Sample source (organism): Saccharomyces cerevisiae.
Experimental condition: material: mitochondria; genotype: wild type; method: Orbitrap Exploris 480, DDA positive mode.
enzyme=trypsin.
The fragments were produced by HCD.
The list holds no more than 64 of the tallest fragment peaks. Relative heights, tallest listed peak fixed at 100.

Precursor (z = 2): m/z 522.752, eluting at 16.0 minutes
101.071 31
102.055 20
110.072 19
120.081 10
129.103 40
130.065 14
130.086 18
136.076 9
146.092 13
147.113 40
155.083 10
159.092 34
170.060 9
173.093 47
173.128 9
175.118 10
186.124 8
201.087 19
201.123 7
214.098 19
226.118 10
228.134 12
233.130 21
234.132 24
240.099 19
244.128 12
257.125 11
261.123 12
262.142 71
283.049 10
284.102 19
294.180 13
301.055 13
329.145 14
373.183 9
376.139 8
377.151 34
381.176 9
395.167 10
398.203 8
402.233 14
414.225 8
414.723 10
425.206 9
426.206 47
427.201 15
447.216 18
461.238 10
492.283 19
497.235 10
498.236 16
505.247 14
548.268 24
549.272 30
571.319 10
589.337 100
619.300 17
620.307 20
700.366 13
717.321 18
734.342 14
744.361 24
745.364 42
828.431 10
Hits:
1. [Gln->pyro-Glu]-QSLNATANDK, 95%
Calculated mass: 1043.4884 Da
Protein's organism: Saccharomyces cerevisiae
Measured neutral mass: 1043.489 Da
Order taken from the database: Q1-N4, A7-N8
Annotated peaks: 262.14 is y2, 426.21 is b4, 129.10 is y1-H2O, 147.11 is y1, 101.07 is immonium Q, 548.27 is y5, 447.22 is y4, 130.09 is y1-NH3, 619.30 is y6, 244.13 is y2-H2O, 828.43 is y8-H2O, 497.24 is b5, 398.20 is a4